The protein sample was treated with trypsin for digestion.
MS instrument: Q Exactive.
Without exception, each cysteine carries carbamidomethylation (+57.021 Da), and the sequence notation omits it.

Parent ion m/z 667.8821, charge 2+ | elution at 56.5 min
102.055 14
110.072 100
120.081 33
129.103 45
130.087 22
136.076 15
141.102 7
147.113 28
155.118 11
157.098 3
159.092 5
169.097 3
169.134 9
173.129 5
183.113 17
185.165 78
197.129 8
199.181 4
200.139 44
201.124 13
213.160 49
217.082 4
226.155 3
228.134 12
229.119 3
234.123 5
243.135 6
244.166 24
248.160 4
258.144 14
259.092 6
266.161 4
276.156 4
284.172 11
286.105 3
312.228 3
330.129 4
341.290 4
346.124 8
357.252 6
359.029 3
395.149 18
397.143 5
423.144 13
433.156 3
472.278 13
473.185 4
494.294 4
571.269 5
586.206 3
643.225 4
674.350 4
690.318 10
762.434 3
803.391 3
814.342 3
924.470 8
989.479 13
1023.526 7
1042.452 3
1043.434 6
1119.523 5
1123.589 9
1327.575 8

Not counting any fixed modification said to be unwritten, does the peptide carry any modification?
No, nothing to report.

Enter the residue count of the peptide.
Its length is 12 residues.

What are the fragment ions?
a2 185.165 | b2 213.160 | y1-H2O 129.103 | immonium F 120.081 | y1 147.113 | y1-NH3 130.087 | y8 924.470 | y9 1023.526 | y4 494.294 | y2 248.160 | VDD internal 330.129 | b3 312.228

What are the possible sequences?
VLVVDDSIFVTK
Posterior probability: 0.99

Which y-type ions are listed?
y1, y2, y4, y8 and y9.

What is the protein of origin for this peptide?
Chemotaxis protein CheY (cheY, S6A8C5, Treponema pedis), residues 27 to 38.